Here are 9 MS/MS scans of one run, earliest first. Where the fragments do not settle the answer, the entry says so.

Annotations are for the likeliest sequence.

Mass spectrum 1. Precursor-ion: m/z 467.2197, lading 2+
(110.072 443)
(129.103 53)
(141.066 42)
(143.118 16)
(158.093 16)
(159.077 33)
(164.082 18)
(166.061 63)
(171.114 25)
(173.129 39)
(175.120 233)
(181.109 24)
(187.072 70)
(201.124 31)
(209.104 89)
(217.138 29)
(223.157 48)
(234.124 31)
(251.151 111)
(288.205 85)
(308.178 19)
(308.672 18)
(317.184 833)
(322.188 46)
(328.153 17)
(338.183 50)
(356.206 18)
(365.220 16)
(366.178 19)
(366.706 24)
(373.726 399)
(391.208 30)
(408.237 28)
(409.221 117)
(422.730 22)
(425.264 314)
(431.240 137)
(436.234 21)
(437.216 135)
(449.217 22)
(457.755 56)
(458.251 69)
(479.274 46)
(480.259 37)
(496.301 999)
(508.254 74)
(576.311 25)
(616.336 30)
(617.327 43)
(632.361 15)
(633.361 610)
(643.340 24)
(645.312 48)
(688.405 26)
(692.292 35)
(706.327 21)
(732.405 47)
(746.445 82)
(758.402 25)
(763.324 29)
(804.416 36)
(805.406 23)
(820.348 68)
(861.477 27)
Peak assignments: 175.120 is y1 +R; 692.292 is y6; 763.324 is y7 +A; 820.348 is y8 +G; 171.114 is b2 +LG; 158.093 is y1-NH3; 143.118 is a2
Best candidate: LGAGEDSER
How sure: 60%

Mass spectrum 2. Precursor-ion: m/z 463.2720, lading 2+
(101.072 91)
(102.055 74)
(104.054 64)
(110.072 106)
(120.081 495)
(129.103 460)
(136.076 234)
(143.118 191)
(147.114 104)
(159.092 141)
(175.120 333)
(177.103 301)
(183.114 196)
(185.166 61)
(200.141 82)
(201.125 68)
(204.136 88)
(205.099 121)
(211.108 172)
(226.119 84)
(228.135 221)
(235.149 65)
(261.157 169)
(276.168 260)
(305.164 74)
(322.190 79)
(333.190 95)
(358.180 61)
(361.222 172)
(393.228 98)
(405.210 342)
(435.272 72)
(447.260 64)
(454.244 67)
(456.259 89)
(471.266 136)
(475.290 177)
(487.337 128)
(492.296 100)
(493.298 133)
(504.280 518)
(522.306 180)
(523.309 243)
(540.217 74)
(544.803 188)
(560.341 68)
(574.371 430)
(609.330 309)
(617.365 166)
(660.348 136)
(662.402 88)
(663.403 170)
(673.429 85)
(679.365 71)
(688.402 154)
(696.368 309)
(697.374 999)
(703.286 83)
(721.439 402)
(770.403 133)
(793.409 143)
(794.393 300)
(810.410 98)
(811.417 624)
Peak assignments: 175.120 is y1 +R; 487.337 is y4 +AIK; 574.371 is y5 +S; 721.439 is y6 +F; 361.222 is y6^2+; 205.099 is b2 +GF; 177.103 is a2; 120.081 is imm. F
Best candidate: GFFSAIKR
How sure: 70%
Probable second peptide in the scan: INKDVEALVETR, 3+, precursor 462.93. Ions: 228.135 is b2; 276.168 is y2; 405.210 is y3; 504.280 is y4; 617.365 is y5; 688.402 is y6; 770.403 is b7

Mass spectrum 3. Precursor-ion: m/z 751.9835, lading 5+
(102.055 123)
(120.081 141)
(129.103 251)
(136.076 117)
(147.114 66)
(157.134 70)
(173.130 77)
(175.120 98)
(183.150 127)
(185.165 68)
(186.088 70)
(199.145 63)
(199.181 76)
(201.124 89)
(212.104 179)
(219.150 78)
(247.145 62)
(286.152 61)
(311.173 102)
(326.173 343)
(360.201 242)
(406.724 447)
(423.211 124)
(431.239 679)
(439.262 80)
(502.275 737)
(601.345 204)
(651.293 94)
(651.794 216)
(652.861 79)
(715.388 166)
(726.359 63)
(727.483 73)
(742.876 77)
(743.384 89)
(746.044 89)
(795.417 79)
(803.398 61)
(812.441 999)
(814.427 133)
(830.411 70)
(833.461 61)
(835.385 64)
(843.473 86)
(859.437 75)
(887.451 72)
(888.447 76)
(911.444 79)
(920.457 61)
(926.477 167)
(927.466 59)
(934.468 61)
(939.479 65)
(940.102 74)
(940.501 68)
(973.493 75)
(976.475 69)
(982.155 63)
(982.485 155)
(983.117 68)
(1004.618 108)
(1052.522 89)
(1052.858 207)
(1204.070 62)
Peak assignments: no assignments
Best candidate: none found

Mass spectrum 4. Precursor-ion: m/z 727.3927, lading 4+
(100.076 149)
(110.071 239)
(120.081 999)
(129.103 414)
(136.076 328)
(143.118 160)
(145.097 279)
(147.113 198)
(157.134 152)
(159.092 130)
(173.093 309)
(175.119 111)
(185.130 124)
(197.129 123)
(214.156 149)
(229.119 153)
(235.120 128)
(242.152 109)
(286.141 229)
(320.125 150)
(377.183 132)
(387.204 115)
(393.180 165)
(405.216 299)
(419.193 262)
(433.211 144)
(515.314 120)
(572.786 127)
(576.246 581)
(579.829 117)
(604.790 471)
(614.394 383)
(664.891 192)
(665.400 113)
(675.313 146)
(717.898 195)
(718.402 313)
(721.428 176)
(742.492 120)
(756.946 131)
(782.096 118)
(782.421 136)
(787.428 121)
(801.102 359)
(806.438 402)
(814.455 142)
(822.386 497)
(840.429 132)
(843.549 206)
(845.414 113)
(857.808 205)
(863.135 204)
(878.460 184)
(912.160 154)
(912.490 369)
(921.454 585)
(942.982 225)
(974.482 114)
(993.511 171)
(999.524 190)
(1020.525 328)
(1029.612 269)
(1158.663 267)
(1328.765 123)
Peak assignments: no assignments
Best candidate: unknown

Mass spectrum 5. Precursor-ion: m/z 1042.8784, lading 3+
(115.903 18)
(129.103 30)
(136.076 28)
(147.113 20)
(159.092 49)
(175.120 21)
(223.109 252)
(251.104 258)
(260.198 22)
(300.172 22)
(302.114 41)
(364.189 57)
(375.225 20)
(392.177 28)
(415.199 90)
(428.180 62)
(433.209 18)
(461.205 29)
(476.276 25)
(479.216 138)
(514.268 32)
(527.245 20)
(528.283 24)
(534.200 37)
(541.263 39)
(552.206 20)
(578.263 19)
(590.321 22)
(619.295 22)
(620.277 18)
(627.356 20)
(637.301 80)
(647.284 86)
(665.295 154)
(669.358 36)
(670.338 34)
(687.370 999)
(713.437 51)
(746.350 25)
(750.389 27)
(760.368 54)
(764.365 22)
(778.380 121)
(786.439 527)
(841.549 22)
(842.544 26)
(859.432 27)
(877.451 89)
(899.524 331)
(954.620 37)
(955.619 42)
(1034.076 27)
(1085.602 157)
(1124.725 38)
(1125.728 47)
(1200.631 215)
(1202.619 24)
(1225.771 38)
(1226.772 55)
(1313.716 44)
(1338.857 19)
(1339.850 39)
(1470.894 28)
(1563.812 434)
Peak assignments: no assignments
Best candidate: not identified

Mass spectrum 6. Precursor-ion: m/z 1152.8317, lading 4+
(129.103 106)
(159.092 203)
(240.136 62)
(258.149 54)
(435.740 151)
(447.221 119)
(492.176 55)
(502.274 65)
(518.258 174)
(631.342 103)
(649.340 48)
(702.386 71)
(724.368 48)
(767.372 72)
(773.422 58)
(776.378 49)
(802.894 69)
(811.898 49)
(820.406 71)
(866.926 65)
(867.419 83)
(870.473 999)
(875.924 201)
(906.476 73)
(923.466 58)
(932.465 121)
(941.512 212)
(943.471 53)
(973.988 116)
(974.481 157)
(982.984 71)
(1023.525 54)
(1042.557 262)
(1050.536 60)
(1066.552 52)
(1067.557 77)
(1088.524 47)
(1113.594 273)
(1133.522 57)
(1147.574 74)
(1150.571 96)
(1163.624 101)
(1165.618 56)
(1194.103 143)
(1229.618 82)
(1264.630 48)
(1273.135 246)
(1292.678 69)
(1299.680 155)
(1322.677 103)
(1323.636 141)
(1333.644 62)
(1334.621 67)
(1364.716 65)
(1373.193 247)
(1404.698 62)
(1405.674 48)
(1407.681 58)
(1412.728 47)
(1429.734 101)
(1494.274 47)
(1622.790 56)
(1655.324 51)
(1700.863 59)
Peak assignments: no assignments
Best candidate: no confident match

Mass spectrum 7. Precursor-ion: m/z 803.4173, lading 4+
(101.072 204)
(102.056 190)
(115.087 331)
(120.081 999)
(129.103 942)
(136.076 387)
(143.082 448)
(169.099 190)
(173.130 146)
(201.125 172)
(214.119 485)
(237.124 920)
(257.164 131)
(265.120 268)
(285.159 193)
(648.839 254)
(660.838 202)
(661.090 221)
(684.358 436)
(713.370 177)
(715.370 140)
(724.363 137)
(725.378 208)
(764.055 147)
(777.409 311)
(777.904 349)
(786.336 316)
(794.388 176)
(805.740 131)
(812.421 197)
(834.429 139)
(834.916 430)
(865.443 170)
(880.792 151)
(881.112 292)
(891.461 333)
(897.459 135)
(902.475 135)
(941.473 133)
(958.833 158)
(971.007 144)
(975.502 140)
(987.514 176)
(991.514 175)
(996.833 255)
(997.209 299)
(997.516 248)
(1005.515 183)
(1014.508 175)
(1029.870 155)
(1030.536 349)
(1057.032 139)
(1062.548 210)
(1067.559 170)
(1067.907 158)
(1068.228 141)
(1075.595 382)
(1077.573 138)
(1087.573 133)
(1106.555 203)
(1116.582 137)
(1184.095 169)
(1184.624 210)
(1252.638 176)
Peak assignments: no assignments
Best candidate: no reliable match

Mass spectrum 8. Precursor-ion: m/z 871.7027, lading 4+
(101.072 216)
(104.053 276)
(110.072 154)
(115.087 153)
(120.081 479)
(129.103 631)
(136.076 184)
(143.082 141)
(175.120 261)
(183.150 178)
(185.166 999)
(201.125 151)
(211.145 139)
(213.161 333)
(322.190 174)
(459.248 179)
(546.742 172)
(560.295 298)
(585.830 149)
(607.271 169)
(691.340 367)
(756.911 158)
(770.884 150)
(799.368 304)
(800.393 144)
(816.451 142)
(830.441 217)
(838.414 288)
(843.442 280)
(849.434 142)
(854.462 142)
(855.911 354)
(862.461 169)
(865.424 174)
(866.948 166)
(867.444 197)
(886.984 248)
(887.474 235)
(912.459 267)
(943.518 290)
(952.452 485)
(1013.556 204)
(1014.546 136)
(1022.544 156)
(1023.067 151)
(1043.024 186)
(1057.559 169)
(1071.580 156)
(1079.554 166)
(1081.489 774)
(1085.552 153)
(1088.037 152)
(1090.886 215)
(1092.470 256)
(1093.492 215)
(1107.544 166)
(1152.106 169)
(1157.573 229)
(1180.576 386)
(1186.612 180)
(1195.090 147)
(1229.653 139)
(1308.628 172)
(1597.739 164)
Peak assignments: no assignments
Best candidate: unidentified

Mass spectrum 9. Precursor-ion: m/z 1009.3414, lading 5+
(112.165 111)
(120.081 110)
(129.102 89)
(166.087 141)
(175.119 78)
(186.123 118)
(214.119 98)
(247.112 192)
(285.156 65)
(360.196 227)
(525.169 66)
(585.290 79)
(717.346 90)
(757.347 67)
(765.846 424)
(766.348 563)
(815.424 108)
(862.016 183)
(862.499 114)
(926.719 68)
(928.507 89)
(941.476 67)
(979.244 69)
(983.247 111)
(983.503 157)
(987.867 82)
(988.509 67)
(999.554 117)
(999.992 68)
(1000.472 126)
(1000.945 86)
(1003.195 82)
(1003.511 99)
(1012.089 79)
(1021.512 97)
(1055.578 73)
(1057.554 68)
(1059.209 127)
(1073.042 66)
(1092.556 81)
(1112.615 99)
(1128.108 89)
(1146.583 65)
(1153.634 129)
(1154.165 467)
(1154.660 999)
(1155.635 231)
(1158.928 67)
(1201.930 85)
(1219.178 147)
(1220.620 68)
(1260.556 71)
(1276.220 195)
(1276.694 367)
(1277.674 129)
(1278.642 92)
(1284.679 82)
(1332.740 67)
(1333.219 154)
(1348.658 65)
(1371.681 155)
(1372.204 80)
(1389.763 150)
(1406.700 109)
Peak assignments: no assignments
Best candidate: unidentified

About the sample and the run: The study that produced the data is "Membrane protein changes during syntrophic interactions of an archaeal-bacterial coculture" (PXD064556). Species in the dataset: Nitratidesulfovibrio vulgaris str. Hildenborough and Methanococcus maripaludis S2. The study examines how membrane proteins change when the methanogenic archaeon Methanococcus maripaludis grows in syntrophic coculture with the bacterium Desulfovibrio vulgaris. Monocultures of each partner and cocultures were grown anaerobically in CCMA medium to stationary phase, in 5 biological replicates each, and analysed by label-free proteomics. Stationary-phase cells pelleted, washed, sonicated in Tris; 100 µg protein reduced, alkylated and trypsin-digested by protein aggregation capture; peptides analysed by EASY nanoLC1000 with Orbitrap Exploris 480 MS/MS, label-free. Sample conditions: material: whole cells; medium: CCMA medium, anaerobic, 37 °C; time: stationary phase. Proteolysis was carried out with trypsin. MS/MS on Orbitrap Exploris 480, fragmentation by HCD.